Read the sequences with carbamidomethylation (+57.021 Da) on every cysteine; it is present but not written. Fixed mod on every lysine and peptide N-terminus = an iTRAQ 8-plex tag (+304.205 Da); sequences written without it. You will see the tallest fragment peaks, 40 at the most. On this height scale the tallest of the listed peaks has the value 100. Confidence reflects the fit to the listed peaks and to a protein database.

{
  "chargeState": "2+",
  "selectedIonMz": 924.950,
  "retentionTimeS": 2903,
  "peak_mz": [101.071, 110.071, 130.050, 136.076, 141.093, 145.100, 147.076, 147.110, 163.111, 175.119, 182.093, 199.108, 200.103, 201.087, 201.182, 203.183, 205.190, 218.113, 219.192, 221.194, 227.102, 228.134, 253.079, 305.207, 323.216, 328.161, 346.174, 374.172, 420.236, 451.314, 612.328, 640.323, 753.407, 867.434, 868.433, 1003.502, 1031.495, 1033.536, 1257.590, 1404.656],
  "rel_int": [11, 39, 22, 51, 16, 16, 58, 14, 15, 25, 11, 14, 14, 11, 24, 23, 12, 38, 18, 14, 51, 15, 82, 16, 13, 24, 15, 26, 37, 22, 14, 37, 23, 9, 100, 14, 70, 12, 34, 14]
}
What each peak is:
101.071,Imm-Q
130.050,y1-NH3
136.076,Imm-Y
147.076,y1
199.108,int(PE-CO)
200.103,y2-H2O
201.087,y2-NH3
218.113,y2
227.102,int(PE)
228.134,int(VQ)
328.161,y3-H2O
346.174,y3
374.172,int(PEF)
420.236,b1
612.328,a3
640.323,b3
753.407,b4
868.433,b5
1003.502,a6
1031.495,b6
1257.590,b8
1404.656,b9
Top candidate: DGYIDYPEFVQAQ
ID confidence: near certain
Other contenders: none found
Formula: C78[13C]7H121N18[15N]O27; Theoretical neutral mass: 1847.8884 Da; Explained intensity: 65%; Bonds covered: 10 of 12; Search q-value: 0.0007; Source protein: EF-hand domain-containing protein (C7M84_017785, A0A423SJ38)

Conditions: The sample comes from Penaeus vannamei. Recorded for this sample: material: hepatopancreas; treatment: white spot syndrome virus infection; time: 12 h post infection. Digestion of the proteins employed trypsin. The mass spectrometer used for acquisition was Q Exactive HF.